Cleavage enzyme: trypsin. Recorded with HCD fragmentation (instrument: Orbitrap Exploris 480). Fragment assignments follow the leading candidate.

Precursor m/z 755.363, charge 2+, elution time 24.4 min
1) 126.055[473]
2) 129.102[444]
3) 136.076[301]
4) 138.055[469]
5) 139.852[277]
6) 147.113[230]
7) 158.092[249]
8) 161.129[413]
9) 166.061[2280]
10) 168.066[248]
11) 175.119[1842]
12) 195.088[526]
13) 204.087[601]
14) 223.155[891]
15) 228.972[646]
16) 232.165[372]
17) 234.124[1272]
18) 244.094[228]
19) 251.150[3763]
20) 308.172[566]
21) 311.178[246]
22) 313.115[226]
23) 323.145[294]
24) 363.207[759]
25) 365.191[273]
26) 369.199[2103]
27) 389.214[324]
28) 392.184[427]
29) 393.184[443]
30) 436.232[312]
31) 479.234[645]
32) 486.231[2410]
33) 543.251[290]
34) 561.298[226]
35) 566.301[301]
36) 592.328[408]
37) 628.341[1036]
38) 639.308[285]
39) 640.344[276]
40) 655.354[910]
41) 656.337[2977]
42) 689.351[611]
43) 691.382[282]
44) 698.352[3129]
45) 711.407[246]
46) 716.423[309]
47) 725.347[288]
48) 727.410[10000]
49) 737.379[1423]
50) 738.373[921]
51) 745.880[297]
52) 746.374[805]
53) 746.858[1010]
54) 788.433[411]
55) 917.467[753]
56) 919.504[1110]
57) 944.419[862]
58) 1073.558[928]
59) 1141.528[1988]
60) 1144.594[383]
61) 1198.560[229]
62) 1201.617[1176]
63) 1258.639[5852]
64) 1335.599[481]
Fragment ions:
| m/z | ion |
|---|---|
| 175.119 | y1 |
| 369.199 | y3 |
| 944.419 | y8 |
| 566.301 | b5 |
| 1141.528 | b10 |
| 1198.560 | b11 |
| 1335.599 | b12 |
| 158.092 | y1-NH3 |
| 393.184 | b4-NH3 |
| 746.858 | parent-NH3^2+ |
| 136.076 | Y immonium |
Leading candidate: (pyro)-QNAIRPYEADGHR
Chance of being right: 90%
PTMs: cyclisation to pyroglutamate on the N-terminus; Calculated monoisotopic mass: 1508.7120 Da; Bonds covered: 4 of 12; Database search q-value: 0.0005; Neutral mass: 1508.711 Da; Order not shown by the fragments: Q1-R5, P6-D10